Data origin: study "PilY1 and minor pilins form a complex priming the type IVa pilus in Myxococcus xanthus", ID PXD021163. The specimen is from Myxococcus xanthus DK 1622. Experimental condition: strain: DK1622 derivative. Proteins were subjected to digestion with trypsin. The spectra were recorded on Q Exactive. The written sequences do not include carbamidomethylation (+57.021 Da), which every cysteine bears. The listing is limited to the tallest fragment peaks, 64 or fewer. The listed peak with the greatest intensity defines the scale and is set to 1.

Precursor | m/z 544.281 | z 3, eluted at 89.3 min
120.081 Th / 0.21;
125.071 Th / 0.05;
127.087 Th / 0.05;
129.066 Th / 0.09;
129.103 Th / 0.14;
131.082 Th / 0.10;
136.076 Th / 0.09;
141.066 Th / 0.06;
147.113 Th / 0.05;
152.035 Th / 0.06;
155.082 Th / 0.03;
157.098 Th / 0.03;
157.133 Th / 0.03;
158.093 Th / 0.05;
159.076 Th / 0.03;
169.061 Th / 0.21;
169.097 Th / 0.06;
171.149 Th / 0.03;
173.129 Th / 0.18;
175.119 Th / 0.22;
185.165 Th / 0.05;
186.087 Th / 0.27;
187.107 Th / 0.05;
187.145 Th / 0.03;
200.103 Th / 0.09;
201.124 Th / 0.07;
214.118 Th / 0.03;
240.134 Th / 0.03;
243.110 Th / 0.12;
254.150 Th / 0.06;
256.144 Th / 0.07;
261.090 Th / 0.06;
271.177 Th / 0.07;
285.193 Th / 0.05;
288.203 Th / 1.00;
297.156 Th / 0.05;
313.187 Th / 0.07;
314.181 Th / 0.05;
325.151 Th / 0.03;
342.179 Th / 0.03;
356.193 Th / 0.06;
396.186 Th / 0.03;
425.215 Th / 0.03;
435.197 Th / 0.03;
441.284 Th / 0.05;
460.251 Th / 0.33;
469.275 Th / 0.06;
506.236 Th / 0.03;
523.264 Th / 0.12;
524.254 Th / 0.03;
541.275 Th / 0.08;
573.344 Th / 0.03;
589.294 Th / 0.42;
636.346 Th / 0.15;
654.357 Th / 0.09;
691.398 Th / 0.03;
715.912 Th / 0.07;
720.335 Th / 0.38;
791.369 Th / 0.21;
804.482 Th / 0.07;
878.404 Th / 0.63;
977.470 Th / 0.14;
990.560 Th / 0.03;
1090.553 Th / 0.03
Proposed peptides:
* GQGVGAALVSAMEGDLR - very high
Modified residues: none | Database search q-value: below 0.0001 | From protein: Acetyltransferase (MXAN_5952, Q1CZT4) | Location: 87-103 | Order not fixed by the main ion series: G1-Q2, G5-A7, G14-D15
Labelled peaks: {"129.07": "int GA", "129.10": "int GV-CO", "131.08": "int SA-CO", "141.07": "int SA-H2O", "157.10": "int GV", "158.09": "a2", "159.08": "int SA", "169.06": "b2-NH3", "169.10": "int VS-H2O", "175.12": "y1", "186.09": "b2", "187.11": "int VS", "200.10": "int GAA", "214.12": "int GVG", "243.11": "b3", "261.09": "int ME", "271.18": "y2-NH3", "288.20": "y2", "313.19": "int GAAL", "314.18": "a4", "325.15": "b4-NH3", "342.18": "b4", "396.19": "y7^2", "460.25": "y4", "523.26": "b7-H2O", "541.28": "b7", "589.29": "y5", "636.35": "b8-H2O", "654.36": "b8", "720.34": "y6", "791.37": "y7", "878.40": "y8", "977.47": "y9", "1090.55": "y10"}